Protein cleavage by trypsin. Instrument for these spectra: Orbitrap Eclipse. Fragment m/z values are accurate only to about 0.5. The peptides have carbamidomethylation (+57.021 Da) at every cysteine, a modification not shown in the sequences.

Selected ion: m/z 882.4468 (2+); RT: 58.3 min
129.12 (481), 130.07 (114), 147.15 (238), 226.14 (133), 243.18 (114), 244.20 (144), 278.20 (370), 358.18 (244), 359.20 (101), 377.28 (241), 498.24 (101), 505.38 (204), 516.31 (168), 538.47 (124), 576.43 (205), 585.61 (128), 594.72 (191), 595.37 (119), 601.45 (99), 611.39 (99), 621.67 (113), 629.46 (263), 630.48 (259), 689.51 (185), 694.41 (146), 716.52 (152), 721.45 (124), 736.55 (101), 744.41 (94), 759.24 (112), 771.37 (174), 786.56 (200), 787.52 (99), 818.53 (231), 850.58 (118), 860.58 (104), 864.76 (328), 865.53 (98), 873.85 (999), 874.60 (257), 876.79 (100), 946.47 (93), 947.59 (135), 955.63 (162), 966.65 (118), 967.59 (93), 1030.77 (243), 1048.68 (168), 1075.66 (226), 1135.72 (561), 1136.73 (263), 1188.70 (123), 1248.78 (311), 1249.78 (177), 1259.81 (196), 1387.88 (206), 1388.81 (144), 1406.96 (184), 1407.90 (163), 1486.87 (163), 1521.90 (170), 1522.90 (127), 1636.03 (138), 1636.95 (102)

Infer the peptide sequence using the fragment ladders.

Given a precursor m/z of 882.4468 and a charge of 2+, the neutral mass equals 1762.879 Da.

From the C-terminus, the y series, with water plus one proton (19.018) as its origin:
y1 147.15: +128.13 = K/Q
y2 278.20: +131.05 = M
y3 377.28: +99.08 = V
y4 505.38: +128.10 = K/Q
y5 576.43: +71.05 = A
y6 689.51: +113.08 = L/I
y7 818.53: +129.02 = E
y8 947.59: +129.06 = E
y9 1048.68: +101.09 = T
y10 1135.72: +87.04 = S
y11 1248.78: +113.06 = L/I
y13 1406.96: +158.18 = maybe A + S, or G + T; order not shown
y14 1521.90: +114.94 = D
y15 1636.03: +114.13 = N
From the final y ion to the full peptide (MH+): 127.86 = K/Q

b ions, from the N-terminus, starting at a proton (1.007):
b2 243.18: +242.17 = maybe E + L/I, or K/Q + N; order not shown
b3 358.18: +115.00 = D
b5 516.31: +158.13 = maybe A + S, or G + T; order not shown
b6 629.46: +113.15 = L/I
b7 716.52: +87.06 = S
b9 946.47: +229.95 = maybe D + D, or E + T, or M + V; order not shown
b10 1075.66: +129.19 = E
b11 1188.70: +113.04 = L/I
b12 1259.81: +71.11 = A
b13 1387.88: +128.07 = K/Q
b14 1486.87: +98.99 = V
From the last b ion to the whole peptide (MH+ - H2O): 259.01 = maybe C(+57.02) + V, or K/Q + M; order not shown

Sequence with mass gaps: (K/Q)ND[158.13 Da]LSTEELA(K/Q)VM(K/Q). L stands for leucine or isoleucine, which have the same mass.

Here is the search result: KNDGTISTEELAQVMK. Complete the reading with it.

Gap 158.13 -> GT (158.069)
The peptide's calculated mass is 1762.877 Da.

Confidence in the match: 99%
What each peak is: 129.12 = y1-H2O, 147.15 = y1, 226.14 = b2-NH3, 243.18 = b2, 278.20 = y2, 358.18 = b3, 377.28 = y3, 498.24 = b5-H2O, 505.38 = y4, 516.31 = b5, 538.47 = b10++, 576.43 = y5, 601.45 = a6, 611.39 = b6-H2O, 629.46 = b6, 689.51 = y6, 716.52 = b7, 818.53 = y7, 873.85 = parent-H2O++, 946.47 = b9, 947.59 = y8, 1048.68 = y9, 1075.66 = b10, 1135.72 = y10, 1136.73 = y10 iso1, 1188.70 = b11, 1248.78 = y11, 1249.78 = y11 iso1, 1259.81 = b12, 1387.88 = b13, 1388.81 = b13 iso1, 1406.96 = y13, 1407.90 = y13 iso1, 1486.87 = b14, 1521.90 = y14, 1522.90 = y14 iso1, 1636.03 = y15, 1636.95 = y15 iso1